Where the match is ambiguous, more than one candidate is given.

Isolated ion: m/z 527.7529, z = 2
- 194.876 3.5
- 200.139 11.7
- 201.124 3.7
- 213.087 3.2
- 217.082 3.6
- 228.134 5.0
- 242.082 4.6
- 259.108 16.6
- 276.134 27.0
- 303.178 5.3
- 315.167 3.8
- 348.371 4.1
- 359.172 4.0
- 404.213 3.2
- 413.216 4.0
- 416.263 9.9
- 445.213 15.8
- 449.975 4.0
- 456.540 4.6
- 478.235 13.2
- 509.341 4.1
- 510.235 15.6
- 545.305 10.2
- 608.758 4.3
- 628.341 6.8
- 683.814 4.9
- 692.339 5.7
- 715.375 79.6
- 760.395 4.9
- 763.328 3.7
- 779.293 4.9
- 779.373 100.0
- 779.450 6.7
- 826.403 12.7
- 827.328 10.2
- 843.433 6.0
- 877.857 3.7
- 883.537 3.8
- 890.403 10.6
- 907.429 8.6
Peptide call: FQSM[Oxidation]ELQR (confident)
Modifications: oxidation on M4; Chemical formula: C44H71N13O15S; Mass error: -0.1 ppm; Bonds covered: 6 of 7; Protein match: Replication factor A protein 1 (RFA1, P22336); Position in protein: 69-76; Organism: Saccharomyces cerevisiae
Matched peaks:
303.178	y2
416.263	y3
545.305	y4
692.339	y5
779.373	y6
907.429	y7
276.134	b2
628.341	y5-CH4SO
715.375	y6-CH4SO
843.433	y7-CH4SO
890.403	y7-NH3
445.213	y7-H2O 2+
259.108	b2-NH3

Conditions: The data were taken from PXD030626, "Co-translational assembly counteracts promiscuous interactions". The biological source of the sample is Saccharomyces cerevisiae. Protease used: trypsin. MS used: Orbitrap Fusion Lumos. Where isotope peaks gave a fragment's charge, it was converted to its singly charged m/z.